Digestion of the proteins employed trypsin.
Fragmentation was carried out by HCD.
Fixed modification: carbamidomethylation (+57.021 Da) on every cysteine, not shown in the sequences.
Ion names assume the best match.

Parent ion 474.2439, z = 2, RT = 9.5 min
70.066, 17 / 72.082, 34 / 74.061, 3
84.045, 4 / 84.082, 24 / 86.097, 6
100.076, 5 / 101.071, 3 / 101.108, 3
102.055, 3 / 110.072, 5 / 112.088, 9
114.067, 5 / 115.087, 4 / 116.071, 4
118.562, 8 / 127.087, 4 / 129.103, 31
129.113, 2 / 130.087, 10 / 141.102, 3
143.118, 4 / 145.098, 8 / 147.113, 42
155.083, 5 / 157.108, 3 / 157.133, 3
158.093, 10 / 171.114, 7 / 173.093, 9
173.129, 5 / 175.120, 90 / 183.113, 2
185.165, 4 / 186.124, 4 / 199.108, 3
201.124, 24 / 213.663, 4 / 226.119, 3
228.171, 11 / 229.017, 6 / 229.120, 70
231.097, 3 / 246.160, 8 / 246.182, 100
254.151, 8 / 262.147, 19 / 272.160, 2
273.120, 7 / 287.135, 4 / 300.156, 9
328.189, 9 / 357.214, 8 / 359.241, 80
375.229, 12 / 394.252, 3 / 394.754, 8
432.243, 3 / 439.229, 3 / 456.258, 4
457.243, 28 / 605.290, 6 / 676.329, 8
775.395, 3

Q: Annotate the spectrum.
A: 72.08 immonium V, 74.06 immonium T, 84.05 immonium E-H2O, 84.08 immonium K-NH3, 101.11 immonium K, 102.06 immonium E, 129.10 y1-H2O, 130.09 y1-NH3, 145.10 a2, 147.11 y1, 155.08 b2-H2O, 173.09 b2, 254.15 b3-H2O, 272.16 b3, 605.29 y5, 676.33 y6, 775.40 y7

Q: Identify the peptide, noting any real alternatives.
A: ATVATENNK
Probability correct: 0.95
Other possibilities: none close

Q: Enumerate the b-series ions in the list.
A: b2 and b3.

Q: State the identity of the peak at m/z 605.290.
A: It is y5 at m/z 605.290: the last 5 residues (TENNK), charge 1+.